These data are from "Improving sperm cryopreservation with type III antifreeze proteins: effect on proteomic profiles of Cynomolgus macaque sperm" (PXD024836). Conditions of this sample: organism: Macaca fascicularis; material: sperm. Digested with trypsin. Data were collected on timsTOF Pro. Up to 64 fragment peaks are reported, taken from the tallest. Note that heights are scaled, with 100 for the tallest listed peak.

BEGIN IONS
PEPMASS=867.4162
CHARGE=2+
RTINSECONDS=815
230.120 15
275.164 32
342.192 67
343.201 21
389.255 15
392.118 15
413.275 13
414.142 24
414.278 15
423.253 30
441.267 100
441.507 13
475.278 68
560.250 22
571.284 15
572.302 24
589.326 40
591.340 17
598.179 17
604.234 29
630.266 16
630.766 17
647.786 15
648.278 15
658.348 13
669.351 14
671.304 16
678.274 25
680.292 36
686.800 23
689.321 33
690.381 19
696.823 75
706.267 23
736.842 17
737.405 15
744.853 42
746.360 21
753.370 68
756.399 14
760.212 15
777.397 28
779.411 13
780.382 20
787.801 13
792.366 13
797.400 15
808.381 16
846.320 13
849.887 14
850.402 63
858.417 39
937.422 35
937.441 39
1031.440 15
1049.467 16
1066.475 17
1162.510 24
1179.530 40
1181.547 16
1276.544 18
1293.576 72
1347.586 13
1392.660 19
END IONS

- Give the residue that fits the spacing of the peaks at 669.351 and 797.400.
  Here the gap is 128.049, a match for glutamine (Q) with its residue mass of 128.059.

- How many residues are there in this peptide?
  15 residues.

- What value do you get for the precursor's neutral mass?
  It is 1732.818 Da, since (m/z − 1.00728) × 2 gives that value.

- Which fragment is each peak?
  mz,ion
275.164,y2
475.278,y4
589.326,y5
690.381,y6
777.397,y7
937.441,y8
1179.530,y10
1293.576,y11
1392.660,y12
696.823,y12++
753.370,y13++
441.267,b4
669.351,b6
797.400,b7
572.302,y5-NH3
1162.510,y10-NH3
1276.544,y11-NH3
744.853,y13-NH3++
423.253,b4-H2O
779.411,b7-H2O
780.382,b7-NH3
413.275,a4
858.417,p-H2O++

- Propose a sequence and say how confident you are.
  EVIVNNQC[Carbamidomethyl]STNSLQK
P(correct): 99%

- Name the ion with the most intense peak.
  Ion b4 is the peak at m/z 441.267: the first 4 residues (EVIV), charge 1+.

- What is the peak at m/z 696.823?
  The peak at m/z 696.823 is y12++: the last 12 residues (VNNQCSTNSLQK), charge 2+.

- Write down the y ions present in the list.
  y2, y4, y5, y6, y7, y8, y10, y11, y12 and y13.

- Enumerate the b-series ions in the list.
  b4, b6 and b7.